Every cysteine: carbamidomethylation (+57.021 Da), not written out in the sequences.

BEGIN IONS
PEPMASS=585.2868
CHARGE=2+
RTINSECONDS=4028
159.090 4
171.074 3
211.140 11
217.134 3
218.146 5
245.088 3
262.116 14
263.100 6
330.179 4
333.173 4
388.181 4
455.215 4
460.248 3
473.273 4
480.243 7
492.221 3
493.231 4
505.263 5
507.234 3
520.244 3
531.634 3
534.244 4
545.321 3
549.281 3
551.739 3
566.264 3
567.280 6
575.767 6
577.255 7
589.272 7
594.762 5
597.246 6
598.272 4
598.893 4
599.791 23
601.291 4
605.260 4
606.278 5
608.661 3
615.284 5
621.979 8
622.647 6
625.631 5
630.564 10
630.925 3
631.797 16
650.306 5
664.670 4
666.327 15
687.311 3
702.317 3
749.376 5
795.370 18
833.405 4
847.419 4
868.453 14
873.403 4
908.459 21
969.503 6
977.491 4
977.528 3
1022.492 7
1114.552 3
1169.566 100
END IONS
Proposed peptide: FNIEWFDAK
Estimated probability: 99%
Other candidates: -
PTMs: none | Monoisotopic mass: 1168.5553 Da | Share of listed intensity explained: 42% | Cleavages seen: 7 of 8 | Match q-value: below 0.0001 | Protein: peptidylprolyl isomerase (CPM_1476, A0A1N5VTK7) | Position in protein: 191-199 | Species: Cuniculiplasma divulgatum | Observed mass: 1168.559 Da | Stretches of unproven order: A8-K9
Peak identities: {"159.090": "imm W", "218.146": "y2+", "245.088": "b2-NH3+", "262.116": "b2+", "333.173": "y3+", "480.243": "y4+", "666.327": "y5+", "795.370": "y6+", "908.459": "y7+", "1022.492": "y8+", "1169.566": "precursor+"}

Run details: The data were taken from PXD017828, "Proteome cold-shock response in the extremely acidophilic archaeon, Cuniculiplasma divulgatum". The analysed material came from Cuniculiplasma divulgatum. Cells bead-beaten in ammonium bicarbonate with protease inhibitors; RapiGest denaturation, DTT/iodoacetamide, overnight trypsin digestion; glycophosphorylase B standard spiked; nanoACQUITY UPLC with SYNAPT G2-Si label-free quantification. Experimental condition: strain: S5 (JCM 30642T); material: cells; medium: modified DSMZ medium 88. The protease used was trypsin.